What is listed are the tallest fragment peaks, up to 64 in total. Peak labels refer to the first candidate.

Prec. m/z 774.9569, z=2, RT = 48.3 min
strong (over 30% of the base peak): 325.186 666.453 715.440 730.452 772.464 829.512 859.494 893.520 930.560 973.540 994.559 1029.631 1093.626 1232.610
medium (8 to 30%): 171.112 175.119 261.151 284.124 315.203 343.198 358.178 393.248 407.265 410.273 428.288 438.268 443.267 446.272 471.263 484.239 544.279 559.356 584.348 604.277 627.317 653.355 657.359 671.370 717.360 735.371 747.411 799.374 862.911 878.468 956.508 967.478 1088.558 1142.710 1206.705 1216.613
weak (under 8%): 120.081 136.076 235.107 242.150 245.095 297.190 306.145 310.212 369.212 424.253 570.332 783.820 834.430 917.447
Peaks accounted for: 730.452 y_6 | 893.520 y_7 +Y | 994.559 y_8 +T | 1093.626 y_9 +V | 1206.705 y_10 +L | 171.112 b_2 +LG | 242.150 b_3 +A | 343.198 b_4 +T | 666.453 y_6-CH4SO | 829.512 y_7-CH4SO | 930.560 y_8-CH4SO | 1029.631 y_9-CH4SO | 1142.710 y_10-CH4SO | 325.186 b_4-H2O | 438.268 b_5-H2O | 315.203 a_4 | 358.178 int PM(ox)L | 471.263 int PM(ox)LL | 584.348 int PM(ox)LLI | 136.076 imm(Y)
Best candidate: LGATLVTYPM(ox)LLIK (0.99)
Modifications: oxidation on M10
Formula: C73H125N15O19S
Monoisotopic mass: 1547.8997 Da
Error: -0.3 ppm
Intensity explained: 54%
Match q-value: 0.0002
Protein match: Uncharacterized protein (PPAR00522_LOCUS6959, A0A7S0UVS8)
Location: 268-281
Stretches of unproven order: L1-G2, P9-K14
Probable co-eluting peptide: ISPDAIFLAC(cam)GSDNSGGVLAVTR (3+, m/z 774.06): 175.119 y_1 | 446.272 y_4 | 484.239 b_5 | 559.356 y_5 | 715.440 y_7 | 772.464 y_8 | 859.494 y_9 | 973.540 y_10

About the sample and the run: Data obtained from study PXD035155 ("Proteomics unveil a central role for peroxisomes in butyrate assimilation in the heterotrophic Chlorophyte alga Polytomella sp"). This sample is of Polytomella sp. SAG 198.80 origin. Recorded for this sample: strain: SAG 198.80; material: cells; medium: HBP medium with butyrate (1 gC/L); time: exponential growth phase. Digestion enzyme: trypsin. MS/MS acquired on Q Exactive HF.